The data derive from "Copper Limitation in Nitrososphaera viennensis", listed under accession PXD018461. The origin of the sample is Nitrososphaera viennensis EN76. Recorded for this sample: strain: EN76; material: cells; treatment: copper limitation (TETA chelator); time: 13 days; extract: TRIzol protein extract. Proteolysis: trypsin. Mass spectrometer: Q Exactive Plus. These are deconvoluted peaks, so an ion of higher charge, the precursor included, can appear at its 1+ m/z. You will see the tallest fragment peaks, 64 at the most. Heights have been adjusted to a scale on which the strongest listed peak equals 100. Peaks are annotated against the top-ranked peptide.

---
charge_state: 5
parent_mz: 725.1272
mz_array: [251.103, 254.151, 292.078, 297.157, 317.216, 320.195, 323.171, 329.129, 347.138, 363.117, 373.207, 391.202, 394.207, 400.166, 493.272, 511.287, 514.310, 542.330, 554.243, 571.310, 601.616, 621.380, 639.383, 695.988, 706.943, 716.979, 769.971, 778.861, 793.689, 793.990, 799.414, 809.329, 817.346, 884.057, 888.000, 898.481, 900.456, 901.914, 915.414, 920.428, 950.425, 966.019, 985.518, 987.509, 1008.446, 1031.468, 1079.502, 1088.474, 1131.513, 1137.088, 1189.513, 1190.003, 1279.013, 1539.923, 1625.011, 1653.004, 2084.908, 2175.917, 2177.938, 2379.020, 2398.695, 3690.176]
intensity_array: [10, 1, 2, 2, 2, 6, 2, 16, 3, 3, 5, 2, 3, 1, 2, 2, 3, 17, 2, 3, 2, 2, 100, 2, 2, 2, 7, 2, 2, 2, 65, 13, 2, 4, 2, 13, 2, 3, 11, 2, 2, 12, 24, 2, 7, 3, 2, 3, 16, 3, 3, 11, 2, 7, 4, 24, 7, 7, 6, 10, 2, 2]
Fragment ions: y3+ +AVK 317.22, y5+ +PQ 542.33, y6+ +P 639.38, y6++ 320.20, y7+ +C[Carbamidomethyl] 799.41, y8+ +V 898.48, y9+ +S 985.52, b7+ 809.33, b13++ 778.86, b15++ +C[Carbamidomethyl]I 915.41, b16++ +W 1008.45, b17+ +C[Carbamidomethyl] 2175.92, b17++ 1088.47, b19++ +MA 1189.51, a2+ 251.10, int. C[Carbamidomethyl]M 292.08, int. PQA 297.16, int. PPQ 323.17, int. C[Carbamidomethyl]VS-H2O 329.13, int. C[Carbamidomethyl]VS 347.14, int. C[Carbamidomethyl]MA 363.12, int. PPQA 394.21
Proposed sequence: DYTDKADPIREHDC[Carbamidomethyl]IWC[Carbamidomethyl]MAC[Carbamidomethyl]VSVC[Carbamidomethyl]PPQAVK - 90%
Modifications: carbamidomethylation on C14, carbamidomethylation on C17, carbamidomethylation on C20 and carbamidomethylation on C24 | Molecular formula: C153H237N43O49S5 | Theoretical neutral mass: 3620.5979 Da | Explained intensity: 65% | Bond coverage: 12 of 29 | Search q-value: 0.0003 | From protein: Putative 4Fe-4S ferredoxin iron-sulfur binding domain protein (NVIE_023810, A0A060HU55) | Residues the ladder does not order: D1-D7, P8-D13, C14-I15, M18-A19, C20-V21, P26-Q27, A28-K30